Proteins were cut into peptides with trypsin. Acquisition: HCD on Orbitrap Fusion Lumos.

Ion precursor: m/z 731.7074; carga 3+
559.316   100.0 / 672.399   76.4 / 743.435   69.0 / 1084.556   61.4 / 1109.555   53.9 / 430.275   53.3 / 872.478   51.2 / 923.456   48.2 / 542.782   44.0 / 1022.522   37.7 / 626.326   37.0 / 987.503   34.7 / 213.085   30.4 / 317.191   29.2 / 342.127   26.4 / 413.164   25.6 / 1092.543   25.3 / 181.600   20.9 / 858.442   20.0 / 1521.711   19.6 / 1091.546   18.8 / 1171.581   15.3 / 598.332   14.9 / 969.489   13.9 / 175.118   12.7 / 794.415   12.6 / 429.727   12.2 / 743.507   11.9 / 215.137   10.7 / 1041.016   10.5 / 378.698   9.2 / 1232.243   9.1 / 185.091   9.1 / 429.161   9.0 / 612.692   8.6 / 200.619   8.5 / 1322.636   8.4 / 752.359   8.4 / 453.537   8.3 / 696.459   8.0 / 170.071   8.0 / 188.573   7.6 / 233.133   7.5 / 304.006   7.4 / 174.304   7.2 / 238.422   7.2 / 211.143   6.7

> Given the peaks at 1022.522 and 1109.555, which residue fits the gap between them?
The separation is 87.033, consistent with serine (S) at residue mass 87.032.

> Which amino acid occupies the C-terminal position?
That is arginine (R).

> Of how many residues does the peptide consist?
Peptide length = 20 residues.

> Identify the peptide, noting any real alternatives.
LDLFHPAEVSPDEAIELAAR
Certainty: confident, 99%
Other possibilities: nothing close

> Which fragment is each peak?
y1 175.118, y3 317.191, y4 430.275, y5 559.316, y6 672.399, y7 743.435, y8 872.478, y9 987.503, y10 1084.556, y10(2+) 542.782, y11 1171.581, b5 626.326, b7 794.415, b8 923.456, b9 1022.522, b10 1109.555, b14 1521.711, y9-H2O 969.489, b10-H2O 1091.546, b14-H2O(2+) 752.359, a5 598.332, int. SP 185.091, int. PD 213.085, int. PDE 342.127, int. PDEA 413.164, int. SPDE 429.161, b10-H2O iso1 1092.543

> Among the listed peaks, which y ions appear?
y1, y3, y4, y5, y6, y7, y8, y9, y10 and y11.

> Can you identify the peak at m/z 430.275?
What appears at m/z 430.275 is y4, namely the last 4 residues (LAAR), charge 1+.

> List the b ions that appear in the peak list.
b5, b7, b8, b9, b10 and b14.